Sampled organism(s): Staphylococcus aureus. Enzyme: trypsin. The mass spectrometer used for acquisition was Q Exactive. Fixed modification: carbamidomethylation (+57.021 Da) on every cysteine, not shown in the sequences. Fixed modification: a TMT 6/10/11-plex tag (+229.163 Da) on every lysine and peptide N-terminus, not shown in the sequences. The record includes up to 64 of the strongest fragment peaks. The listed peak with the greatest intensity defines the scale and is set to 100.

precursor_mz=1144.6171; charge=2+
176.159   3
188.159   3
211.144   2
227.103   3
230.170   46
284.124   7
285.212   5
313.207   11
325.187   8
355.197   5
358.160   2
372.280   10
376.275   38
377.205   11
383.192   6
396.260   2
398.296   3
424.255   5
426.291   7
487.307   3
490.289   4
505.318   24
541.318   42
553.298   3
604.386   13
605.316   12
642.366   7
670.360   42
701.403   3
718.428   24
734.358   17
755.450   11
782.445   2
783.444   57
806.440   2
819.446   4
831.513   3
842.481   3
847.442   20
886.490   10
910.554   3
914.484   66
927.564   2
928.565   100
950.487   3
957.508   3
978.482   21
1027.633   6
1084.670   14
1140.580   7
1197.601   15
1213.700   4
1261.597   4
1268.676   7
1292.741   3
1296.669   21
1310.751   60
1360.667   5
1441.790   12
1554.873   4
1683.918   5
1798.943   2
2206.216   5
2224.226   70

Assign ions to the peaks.
internal PI 211.144 | internal PE 227.103 | intact tag 230.170 | internal PEG 284.124 | internal PIN 325.187 | internal IDE 358.160 | y1 376.275 | b1 377.205 | internal PEGV 383.192 | internal VPIN 424.255 | b2-64 426.291 | y2-18 487.307 | b2 490.289 | y2 505.318 | b3-64 541.318 | internal PINVE 553.298 | y3 604.386 | b3 605.316 | b4-64 670.360 | y4-17 701.403 | y4 718.428 | b4 734.358 | b5-64 783.444 | a5 819.446 | y5 831.513 | b5 847.442 | y6-18 910.554 | b6-64 914.484 | y6 928.565 | a6 950.487 | b6 978.482 | y7 1027.633 | b8-64 1140.580 | b9-64 1197.601 | y9 1213.700 | b9 1261.597 | y10-18 1292.741 | b10-64 1296.669 | y10 1310.751 | b10 1360.667 | y11 1441.790 | y12 1554.873 | y13 1683.918 | y14 1798.943

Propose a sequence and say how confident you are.
M(ox)IDELMPEGVPINVEK [very strong, 99%]

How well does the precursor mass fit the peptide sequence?
A theoretical m/z of 1144.6177 puts the error at -0.6 ppm.

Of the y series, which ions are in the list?
y1, y2, y3, y4, y5, y6, y7, y9, y10, y11, y12, y13 and y14.

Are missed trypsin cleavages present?
None were missed.